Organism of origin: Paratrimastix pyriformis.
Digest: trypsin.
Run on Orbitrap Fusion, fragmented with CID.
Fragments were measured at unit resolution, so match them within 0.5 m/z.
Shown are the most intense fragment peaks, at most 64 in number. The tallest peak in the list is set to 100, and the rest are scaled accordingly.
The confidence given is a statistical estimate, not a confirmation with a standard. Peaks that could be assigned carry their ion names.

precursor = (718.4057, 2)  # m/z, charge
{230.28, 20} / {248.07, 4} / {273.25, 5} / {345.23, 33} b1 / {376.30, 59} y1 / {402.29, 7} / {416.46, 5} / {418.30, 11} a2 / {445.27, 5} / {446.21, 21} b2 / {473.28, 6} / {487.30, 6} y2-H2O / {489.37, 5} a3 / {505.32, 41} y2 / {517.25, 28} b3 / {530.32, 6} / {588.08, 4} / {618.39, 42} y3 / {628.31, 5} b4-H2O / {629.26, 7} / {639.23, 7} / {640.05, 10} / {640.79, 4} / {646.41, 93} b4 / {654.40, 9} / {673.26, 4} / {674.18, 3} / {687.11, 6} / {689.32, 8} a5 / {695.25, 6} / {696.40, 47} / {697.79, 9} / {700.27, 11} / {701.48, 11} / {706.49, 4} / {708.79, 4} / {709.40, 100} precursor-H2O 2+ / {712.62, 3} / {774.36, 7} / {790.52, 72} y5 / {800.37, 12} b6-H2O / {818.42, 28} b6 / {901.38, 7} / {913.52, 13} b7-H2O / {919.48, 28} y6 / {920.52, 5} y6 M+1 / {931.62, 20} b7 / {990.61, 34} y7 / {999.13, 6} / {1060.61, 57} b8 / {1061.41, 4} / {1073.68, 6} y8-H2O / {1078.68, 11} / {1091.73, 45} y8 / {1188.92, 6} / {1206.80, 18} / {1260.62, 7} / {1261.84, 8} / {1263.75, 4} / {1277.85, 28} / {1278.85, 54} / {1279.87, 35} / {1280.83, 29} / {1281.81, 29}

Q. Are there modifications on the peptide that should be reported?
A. Yes. The peptide carries the following: a TMT 6/10/11-plex tag on the N-terminus and a TMT 6/10/11-plex tag on K9.

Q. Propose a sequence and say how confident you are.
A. [TMT6plex]-DTAEATLEK[TMT6plex]
Match probability: 99%

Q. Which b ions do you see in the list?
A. b1, b2, b3, b4, b6, b7 and b8.

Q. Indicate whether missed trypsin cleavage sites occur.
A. The peptide contains none.

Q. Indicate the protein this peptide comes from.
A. Intraflagellar Transport Protein 72/74 (PAPYR_8455, A0ABQ8UAK9), residues 124 to 132.